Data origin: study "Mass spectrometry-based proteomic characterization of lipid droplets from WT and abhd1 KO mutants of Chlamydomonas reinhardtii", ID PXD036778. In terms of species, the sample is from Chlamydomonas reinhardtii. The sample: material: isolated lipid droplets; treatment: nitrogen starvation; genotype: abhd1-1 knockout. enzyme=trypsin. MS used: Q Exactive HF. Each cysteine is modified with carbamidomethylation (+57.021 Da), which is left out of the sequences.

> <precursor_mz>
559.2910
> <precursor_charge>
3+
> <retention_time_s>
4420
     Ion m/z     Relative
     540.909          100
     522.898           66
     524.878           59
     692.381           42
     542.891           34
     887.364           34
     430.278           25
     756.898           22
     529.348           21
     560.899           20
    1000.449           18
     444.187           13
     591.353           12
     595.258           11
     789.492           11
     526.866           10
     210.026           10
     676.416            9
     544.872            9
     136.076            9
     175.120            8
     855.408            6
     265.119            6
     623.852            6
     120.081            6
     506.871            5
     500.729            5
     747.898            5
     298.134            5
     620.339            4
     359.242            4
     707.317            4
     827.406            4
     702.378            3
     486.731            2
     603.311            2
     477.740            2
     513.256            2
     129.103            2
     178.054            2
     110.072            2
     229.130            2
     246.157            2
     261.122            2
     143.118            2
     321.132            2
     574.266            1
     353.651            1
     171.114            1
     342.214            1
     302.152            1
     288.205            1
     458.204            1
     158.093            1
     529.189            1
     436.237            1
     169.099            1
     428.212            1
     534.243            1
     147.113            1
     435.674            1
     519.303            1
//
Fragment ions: y1 +R = 175.120, y2 +A = 246.157, y3 +L = 359.242, y4 +A = 430.278, y5 +V = 529.348, y6 +F = 676.416, y11 2+ = 623.852, y12 2+ +H = 692.381, y13 2+ +E = 756.898, b7 = 887.364, b7 2+ = 444.187, b8 +L = 1000.449, b8 2+ = 500.729, b9 2+ +F = 574.266, y1-NH3 = 158.093, y2-NH3 = 229.130, y3-NH3 = 342.214, y13-H2O 2+ = 747.898, b7-NH3 2+ = 435.674, a2 = 265.119, internal ERGD = 458.204, immonium H = 110.072, immonium F = 120.081, immonium Y = 136.076
Peptide: YEHERGDLFVALAR [firm]
Elemental formula: C75H114N22O22; Monoisotopic mass: 1674.8478 Da; Intensity explained: 38%; Bonds covered: 10 of 13; Measured neutral mass: 1674.851 Da; Residues whose order the peaks leave open: E4-D7